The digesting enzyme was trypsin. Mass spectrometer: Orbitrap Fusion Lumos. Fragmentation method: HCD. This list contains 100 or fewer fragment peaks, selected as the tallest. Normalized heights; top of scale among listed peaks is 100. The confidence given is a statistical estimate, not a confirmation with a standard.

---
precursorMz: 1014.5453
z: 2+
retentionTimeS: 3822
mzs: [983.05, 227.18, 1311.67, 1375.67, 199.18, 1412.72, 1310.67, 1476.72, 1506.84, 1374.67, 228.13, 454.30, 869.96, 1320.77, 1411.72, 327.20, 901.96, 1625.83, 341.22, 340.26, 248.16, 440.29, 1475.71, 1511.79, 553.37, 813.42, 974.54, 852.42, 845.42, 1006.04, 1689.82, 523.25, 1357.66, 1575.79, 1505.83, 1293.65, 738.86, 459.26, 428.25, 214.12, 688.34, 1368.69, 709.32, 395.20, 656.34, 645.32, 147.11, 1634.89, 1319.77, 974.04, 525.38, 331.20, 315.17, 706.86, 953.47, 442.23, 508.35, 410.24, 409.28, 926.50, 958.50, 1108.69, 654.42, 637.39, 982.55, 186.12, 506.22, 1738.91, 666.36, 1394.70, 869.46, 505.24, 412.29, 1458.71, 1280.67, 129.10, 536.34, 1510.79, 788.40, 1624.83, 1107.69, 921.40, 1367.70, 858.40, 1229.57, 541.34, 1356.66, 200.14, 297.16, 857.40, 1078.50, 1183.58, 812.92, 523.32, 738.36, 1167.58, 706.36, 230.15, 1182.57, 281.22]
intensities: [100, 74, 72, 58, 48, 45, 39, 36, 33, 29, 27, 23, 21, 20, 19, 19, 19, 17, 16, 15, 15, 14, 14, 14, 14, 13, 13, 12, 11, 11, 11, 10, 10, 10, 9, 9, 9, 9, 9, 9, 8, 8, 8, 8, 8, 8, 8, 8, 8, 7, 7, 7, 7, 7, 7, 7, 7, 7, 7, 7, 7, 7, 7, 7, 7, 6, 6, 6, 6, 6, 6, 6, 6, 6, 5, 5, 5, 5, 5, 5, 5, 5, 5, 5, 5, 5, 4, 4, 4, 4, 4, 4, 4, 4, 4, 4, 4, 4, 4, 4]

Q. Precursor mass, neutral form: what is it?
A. Using (m/z − 1.00728) × 2, the mass is 2027.076 Da.

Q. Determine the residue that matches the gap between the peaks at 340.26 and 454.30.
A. Difference 114.04, in line with asparagine (N) (residue mass 114.04).

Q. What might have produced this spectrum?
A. LLLNVTPTVRPDADQM[Oxidation]TK (prob. 0.99)

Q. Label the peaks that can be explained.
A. y1-H2O+ (129.10); y1+ (147.11); a2+ (199.18); b2+ (227.18); y2-H2O+ (230.15); y2+ (248.16); internal-NVT-H2O (297.16); internal-NVT (315.17); internal-LNV (327.20); y3-CH4SO+ (331.20); b3+ (340.26); internal-LLN (341.22); y3+ (395.20); internal-LNVT (428.25); internal-LLNV (440.29); b4+ (454.30); y4-CH4SO+ (459.26); y4-H2O+ (505.24); y4-NH3+ (506.22); y4+ (523.25); a5+ (525.38); b5-NH3+ (536.34); b5+ (553.37); b6-NH3+ (637.39); y6-CH4SO+ (645.32); b6+ (654.42); internal-PTVRPD (666.36); y13-CH4SO++ (706.36); y6+ (709.32); y13++ (738.36); y8-CH4SO+ (857.40); y8-CH4SO+ 13C (858.40); y8+ (921.40); parent-CH4SO++ (982.55); parent-NH3++ (1006.04); b10+ (1107.69); b10+ 13C (1108.69); y12-CH4SO+ (1310.67); b12+ (1319.77); y12-H2O+ (1356.66); y12+ (1374.67); y13-CH4SO+ (1411.72); y13+ (1475.71); b14+ (1505.83); y14-CH4SO+ (1510.79); y15-CH4SO+ (1624.83)

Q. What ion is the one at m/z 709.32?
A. The peak at m/z 709.32 belongs to y6+, i.e. the last 6 residues (ADQMTK), charge 1+.

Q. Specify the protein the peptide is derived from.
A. SCY1-like protein 2 (Scyl2, Q8CFE4), residues 306 to 323.